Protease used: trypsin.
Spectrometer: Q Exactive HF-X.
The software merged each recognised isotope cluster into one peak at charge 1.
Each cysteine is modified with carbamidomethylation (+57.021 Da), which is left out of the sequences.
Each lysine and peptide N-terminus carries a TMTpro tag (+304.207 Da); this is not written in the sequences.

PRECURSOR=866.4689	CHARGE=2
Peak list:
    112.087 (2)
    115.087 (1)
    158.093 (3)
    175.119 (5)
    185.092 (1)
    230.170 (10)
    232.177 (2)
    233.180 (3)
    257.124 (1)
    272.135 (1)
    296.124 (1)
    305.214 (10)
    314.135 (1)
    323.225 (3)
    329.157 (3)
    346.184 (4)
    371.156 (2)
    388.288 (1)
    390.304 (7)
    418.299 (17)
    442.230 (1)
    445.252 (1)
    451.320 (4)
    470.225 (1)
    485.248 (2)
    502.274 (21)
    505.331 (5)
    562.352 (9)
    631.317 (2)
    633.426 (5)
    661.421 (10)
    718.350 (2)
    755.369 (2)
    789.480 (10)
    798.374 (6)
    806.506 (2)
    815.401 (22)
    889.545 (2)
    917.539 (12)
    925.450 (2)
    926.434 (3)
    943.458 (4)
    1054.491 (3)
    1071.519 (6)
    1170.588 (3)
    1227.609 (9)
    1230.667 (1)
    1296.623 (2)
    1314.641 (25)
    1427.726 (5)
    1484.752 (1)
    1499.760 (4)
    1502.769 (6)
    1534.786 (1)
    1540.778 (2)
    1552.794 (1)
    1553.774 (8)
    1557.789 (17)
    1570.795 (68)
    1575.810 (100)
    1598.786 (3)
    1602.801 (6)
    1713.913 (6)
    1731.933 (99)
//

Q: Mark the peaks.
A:
imm. R-NH3: 112.087
y1-NH3: 158.093
y1: 175.119
y3-NH3: 272.135
internal PSE-H2O: 296.124
cleaved tag: 305.214
internal PSE: 314.135
y4-NH3: 329.157
y4: 346.184
internal PSEG: 371.156
a1: 390.304
b1: 418.299
y5: 445.252
internal PSEGV: 470.225
y6-NH3: 485.248
y6: 502.274
b2: 505.331
b3: 562.352
y7: 631.317
a4: 633.426
b4: 661.421
y8: 718.350
b5: 789.480
y9-NH3: 798.374
y9: 815.401
a6: 889.545
b6: 917.539
y10-H2O: 925.450
y10-NH3: 926.434
y10: 943.458
y11-NH3: 1054.491
y11: 1071.519
y12: 1170.588
y13: 1227.609
b9: 1230.667
y14-H2O: 1296.623
y14: 1314.641
precursor: 1731.933

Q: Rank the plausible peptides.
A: LSGVQQPSEGVGGGR
Estimated confidence: secure
Other candidates: nothing close

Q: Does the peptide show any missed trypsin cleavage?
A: None present.